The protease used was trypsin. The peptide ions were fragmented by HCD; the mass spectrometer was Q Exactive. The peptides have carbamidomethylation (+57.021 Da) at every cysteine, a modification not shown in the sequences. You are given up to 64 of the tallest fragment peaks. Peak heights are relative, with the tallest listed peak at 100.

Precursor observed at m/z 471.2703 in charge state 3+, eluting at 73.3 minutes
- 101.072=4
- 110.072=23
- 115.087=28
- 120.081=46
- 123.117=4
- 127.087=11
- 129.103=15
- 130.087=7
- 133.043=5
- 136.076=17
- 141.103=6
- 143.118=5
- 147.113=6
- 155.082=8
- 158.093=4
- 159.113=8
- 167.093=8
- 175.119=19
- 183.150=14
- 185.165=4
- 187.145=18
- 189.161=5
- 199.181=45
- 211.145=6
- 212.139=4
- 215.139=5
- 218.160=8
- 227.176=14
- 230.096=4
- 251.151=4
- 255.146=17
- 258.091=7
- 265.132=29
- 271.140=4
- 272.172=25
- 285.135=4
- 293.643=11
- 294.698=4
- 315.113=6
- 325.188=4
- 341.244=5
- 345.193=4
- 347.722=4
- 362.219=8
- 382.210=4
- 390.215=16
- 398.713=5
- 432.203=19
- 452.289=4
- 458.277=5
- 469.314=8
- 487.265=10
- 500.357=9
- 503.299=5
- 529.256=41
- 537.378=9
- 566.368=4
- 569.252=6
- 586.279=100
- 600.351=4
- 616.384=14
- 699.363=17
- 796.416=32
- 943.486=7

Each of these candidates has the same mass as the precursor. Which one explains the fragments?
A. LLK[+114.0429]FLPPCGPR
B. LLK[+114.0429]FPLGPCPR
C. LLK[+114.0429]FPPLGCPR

B fits best.

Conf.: 0.99
Identified fragments:
ion	m/z
imm(F)	120.081
int GP-CO	127.087
imm(C(cam))	133.043
int GP	155.082
y1-NH3	158.093
y1	175.119
int PL-CO	183.150
a2	199.181
int PL	211.145
b2	227.176
int PC-CO	230.096
y2-NH3	255.146
int PC	258.091
y4++	265.132
y2	272.172
y5++	293.643
int GPC	315.113
int K[+114.0429]F-CO	362.219
int K[+114.0429]F	390.215
y7++	398.713
y3	432.203
b3-NH3	452.289
b3	469.314
int K[+114.0429]FP	487.265
int LK[+114.0429]F	503.299
y4	529.256
y5-NH3	569.252
y5	586.279
int LK[+114.0429]FP	600.351
b4	616.384
y6	699.363
y7	796.416
y8	943.486